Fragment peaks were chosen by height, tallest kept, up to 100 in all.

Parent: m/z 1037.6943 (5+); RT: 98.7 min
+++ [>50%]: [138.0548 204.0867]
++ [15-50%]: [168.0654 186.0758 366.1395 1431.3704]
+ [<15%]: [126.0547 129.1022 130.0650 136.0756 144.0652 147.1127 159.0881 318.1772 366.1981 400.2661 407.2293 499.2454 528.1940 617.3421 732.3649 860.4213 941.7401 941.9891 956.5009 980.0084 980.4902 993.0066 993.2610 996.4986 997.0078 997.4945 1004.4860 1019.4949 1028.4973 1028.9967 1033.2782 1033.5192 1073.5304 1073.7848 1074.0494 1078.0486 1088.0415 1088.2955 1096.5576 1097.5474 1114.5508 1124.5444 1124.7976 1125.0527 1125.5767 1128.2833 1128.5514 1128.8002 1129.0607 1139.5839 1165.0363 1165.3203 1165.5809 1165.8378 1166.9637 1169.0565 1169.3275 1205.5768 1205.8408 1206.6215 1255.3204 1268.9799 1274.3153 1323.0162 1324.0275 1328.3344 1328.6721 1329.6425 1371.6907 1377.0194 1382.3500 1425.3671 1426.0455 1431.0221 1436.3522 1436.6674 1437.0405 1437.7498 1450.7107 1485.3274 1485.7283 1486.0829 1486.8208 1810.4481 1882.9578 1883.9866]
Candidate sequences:
1. TKPREEQFN(+1768.64)STFRVVSVLTVVHQDWLNGK with an M+1 precursor 90%
Modified residues: an N-glycan of composition HexNAc4Hex5Fuc1 on N9 | Monoisotopic mass: 5182.4239 Da | Cleavages seen: 7 of 28 | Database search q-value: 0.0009 | Source protein: Immunoglobulin heavy constant gamma 2 (IGHG2, P01859) | Position in protein: 168-196 | Observed mass: 5183.435 Da (M+1 peak)
What each peak is: 129.1022 is y1-H2O, 138.0548 is oxonium HexNAc fragment, 144.0652 is oxonium HexNAc fragment, 147.1127 is y1, 168.0654 is oxonium HexNAc-2H2O, 186.0758 is oxonium HexNAc-H2O, 204.0867 is oxonium HexNAc, 318.1772 is y3, 366.1395 is oxonium HexHexNAc, 499.2454 is y8²⁺, 528.1940 is oxonium Hex2HexNAc, 617.3421 is y5, 732.3649 is y6, 860.4213 is y7, 941.7401 is Y1+Fuc⁴⁺, 941.9891 is Y1+Fuc⁴⁺ 13C, 996.4986 is Y3⁴⁺, 997.4945 is y8, 1096.5576 is y9, 1206.6215 is Y1³⁺, 1255.3204 is Y1+Fuc³⁺, 1274.3153 is Y2³⁺, 1323.0162 is Y2+Fuc³⁺, 1328.3344 is Y3³⁺, 1328.6721 is Y3³⁺ 13C, 1382.3500 is Y4³⁺, 1436.3522 is Y5³⁺

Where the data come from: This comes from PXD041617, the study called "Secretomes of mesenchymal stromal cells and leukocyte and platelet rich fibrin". Sample origin: Homo sapiens. The sample: material: L-PRF conditioned medium; extract: conditioned medium, 3 kDa ultrafiltration. Proteolysis: trypsin. The spectra come from LTQ Orbitrap Elite, and fragmentation was by HCD.